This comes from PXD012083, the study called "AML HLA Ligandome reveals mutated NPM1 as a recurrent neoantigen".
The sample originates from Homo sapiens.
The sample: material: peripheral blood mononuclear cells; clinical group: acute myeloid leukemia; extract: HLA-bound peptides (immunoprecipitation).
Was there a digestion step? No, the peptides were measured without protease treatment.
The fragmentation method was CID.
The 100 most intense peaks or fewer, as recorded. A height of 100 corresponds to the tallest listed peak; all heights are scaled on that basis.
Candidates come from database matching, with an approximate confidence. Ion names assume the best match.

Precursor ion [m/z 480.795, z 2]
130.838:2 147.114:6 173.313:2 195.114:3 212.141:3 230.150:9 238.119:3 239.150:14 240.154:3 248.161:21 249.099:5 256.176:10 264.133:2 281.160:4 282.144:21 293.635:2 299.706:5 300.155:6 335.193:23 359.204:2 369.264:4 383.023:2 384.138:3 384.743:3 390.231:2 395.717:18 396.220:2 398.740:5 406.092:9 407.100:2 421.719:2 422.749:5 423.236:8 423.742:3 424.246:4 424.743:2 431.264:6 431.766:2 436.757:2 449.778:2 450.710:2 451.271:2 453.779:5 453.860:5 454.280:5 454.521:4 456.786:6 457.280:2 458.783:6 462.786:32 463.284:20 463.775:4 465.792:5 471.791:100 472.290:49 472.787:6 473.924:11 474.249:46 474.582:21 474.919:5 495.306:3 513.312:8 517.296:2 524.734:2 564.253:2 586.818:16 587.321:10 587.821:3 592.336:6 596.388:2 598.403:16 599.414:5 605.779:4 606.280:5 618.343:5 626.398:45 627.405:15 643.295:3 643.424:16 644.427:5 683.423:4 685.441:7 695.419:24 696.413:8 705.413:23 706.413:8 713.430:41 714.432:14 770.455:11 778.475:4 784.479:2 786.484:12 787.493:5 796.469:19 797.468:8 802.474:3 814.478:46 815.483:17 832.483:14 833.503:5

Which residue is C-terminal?
That is lysine (K).

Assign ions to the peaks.
147.114 is y1, 248.161 is y2, 335.193 is y3, 592.336 is y6, 705.413 is y7, 431.264 is y8^2, 256.176 is b2, 369.264 is b3, 513.312 is b5, 626.398 is b6, 713.430 is b7, 814.478 is b8, 230.150 is y2-H2O, 517.296 is y5-H2O, 422.749 is y8-NH3^2, 239.150 is b2-NH3, 495.306 is b5-H2O, 695.419 is b7-H2O, 696.413 is b7-NH3, 796.469 is b8-H2O, 398.740 is b8-H2O^2, 598.403 is a6, 685.441 is a7, 786.484 is a8, 471.791 is precursor-H2O^2, 240.154 is b2-NH3 isotope, 431.766 is y8^2 isotope, 472.290 is precursor-H2O^2 isotope, 472.787 is precursor-H2O^2 2nd isotope, 627.405 is b6 isotope, 706.413 is y7 isotope, 714.432 is b7 isotope, 787.493 is a8 isotope, 797.468 is b8-H2O isotope, 815.483 is b8 isotope

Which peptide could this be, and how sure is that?
VRLGSLSTK
Assignment confidence: very high

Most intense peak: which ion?
Identity of m/z 471.791: precursor-H2O^2 - the whole peptide after loss of water.

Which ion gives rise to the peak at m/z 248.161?
m/z 248.161 is y2: the last 2 residues (TK), charge 1+.

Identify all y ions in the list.
y1, y2, y3, y6, y7 and y8.